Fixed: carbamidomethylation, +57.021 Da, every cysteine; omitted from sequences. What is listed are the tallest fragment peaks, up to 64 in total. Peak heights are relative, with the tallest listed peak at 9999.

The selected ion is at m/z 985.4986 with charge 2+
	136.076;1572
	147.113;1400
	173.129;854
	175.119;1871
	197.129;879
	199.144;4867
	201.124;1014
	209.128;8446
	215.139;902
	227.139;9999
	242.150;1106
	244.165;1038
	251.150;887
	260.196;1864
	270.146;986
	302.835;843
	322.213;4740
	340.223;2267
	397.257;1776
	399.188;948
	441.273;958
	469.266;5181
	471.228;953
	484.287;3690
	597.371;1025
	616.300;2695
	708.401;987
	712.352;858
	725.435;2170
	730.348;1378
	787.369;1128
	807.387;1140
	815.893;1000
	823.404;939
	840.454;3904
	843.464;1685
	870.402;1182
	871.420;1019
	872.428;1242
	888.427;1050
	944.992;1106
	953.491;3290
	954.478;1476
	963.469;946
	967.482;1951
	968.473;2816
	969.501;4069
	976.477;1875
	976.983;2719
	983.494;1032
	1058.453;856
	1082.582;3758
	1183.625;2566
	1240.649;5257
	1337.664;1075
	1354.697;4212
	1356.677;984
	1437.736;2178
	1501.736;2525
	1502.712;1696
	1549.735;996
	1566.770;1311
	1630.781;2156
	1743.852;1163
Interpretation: [+26.0157]-ISIEM[+15.9949]NGTLEDQLSHLK
Probability correct: 90%
Modified residues: an acetaldehyde adduct on the N-terminus and oxidation on M5 | Theoretical neutral mass: 1968.9826 Da | Precursor error: +0.0 ppm | Intensity explained: 79% | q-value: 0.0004 | Measured neutral mass: 1968.983 Da | Residues whose order the peaks leave open: I1-S2
Identified fragments:
mz,ion
147.11,y1
260.20,y2
397.26,y3
484.29,y4
597.37,y5
725.44,y6
840.45,y7
969.50,y8
1082.58,y9
1183.63,y10
1240.65,y11
1354.70,y12
1501.74,y13
1630.78,y14
815.89,y14^2
1743.85,y15
872.43,y15^2
227.14,b2
340.22,b3
469.27,b4
616.30,b5
730.35,b6
787.37,b7
888.43,b8
708.40,y6-17
1337.66,y12-17
1437.74,y13-64
1566.77,y14-64
807.39,y14-17^2
209.13,b2-18
322.21,b3-18
870.40,b8-18
983.49,b9-18
199.14,a2
441.27,a4
976.48,prec-18^2
976.98,prec-17^2
173.13,internal SI-28
197.13,internal TL-18
201.12,internal SI
215.14,internal TL
242.15,internal QL
251.15,internal HL

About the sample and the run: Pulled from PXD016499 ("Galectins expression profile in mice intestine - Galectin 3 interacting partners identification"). Derived from Mus musculus. The proteins underwent trypsin digestion. Fragmentation was carried out by HCD.